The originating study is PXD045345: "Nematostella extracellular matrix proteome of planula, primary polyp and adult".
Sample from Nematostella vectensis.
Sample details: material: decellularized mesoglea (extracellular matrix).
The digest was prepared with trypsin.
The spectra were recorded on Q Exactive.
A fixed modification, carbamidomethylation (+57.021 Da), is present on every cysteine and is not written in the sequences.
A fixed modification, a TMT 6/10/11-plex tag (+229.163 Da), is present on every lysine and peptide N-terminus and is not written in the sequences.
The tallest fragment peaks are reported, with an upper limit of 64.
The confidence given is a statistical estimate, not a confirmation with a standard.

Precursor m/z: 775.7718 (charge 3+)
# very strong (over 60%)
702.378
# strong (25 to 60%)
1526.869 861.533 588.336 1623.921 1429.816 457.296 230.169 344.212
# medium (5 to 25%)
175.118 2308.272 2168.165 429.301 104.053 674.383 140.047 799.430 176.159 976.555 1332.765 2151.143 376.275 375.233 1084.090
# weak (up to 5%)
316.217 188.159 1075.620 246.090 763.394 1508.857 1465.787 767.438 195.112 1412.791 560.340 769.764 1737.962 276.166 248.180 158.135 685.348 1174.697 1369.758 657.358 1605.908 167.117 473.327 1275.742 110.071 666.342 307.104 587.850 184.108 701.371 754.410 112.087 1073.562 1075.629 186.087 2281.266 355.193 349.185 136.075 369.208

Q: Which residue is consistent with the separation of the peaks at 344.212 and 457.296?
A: Here the gap is 113.084, a match for leucine or isoleucine (L/I) with its residue mass of 113.084.

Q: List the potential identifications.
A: NLMNPPPGTVVDKEVTR (0.99)

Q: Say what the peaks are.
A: 702.378 -> b4, 1526.869 -> y12, 861.533 -> y5, 588.336 -> b3, 1623.921 -> y13, 1429.816 -> y11, 457.296 -> b2, 230.169 -> intact tag, 344.212 -> b1, 175.118 -> y1, 429.301 -> a2, 104.053 -> M immonium, 674.383 -> a4, 799.430 -> b5, 976.555 -> y6, 1332.765 -> y10, 375.233 -> y3, 316.217 -> a1, 246.090 -> MN internal, 1508.857 -> y12-18, 195.112 -> PP internal, 1412.791 -> y11-17, 560.340 -> a3, 769.764 -> p-18^3, 1737.962 -> y14, 276.166 -> y2, 685.348 -> b4-17, 1174.697 -> y8, 1605.908 -> y13-18, 167.117 -> PP-28 internal, 1275.742 -> y9, 587.850 -> y8^2, 112.087 -> R-17 immonium, 1075.629 -> y7, 355.193 -> PGTV internal, 349.185 -> PPPG internal

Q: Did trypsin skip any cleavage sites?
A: The count is 1, after K13.

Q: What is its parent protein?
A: Piwi1 (A0A286RTH9), residues 770 to 786; it is shared, with other genes numbering 1.

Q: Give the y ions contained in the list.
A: y1, y2, y3, y5, y6, y7, y8, y9, y10, y11, y12, y13 and y14.